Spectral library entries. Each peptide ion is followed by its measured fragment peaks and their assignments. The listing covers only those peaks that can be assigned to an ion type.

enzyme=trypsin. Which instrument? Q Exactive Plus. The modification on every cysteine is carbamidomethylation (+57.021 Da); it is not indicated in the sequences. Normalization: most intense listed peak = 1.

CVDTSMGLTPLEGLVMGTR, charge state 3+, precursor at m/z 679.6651
> [171.111]=0.06 "int(GL)"
> [175.119]=0.09 "y(1)"
> [183.149]=0.16 "int(PL-28)"
> [211.144]=0.14 "int(PL)"
> [232.111]=0.12 "a(2)"
> [272.160]=0.06 "int(GLT)"
> [333.188]=0.09 "y(3)"
> [464.227]=0.18 "y(4)"
> [476.180]=0.08 "b(4)"
> [563.296]=0.13 "y(5)"
> [676.373]=0.08 "y(6)"
> [733.268]=0.06 "b(7)-18"
> [733.397]=0.33 "y(7)"
> [862.449]=0.43 "y(8)"
> [975.525]=0.25 "y(9)"
> [1072.580]=1.00 "y(10)"
Reliability: firm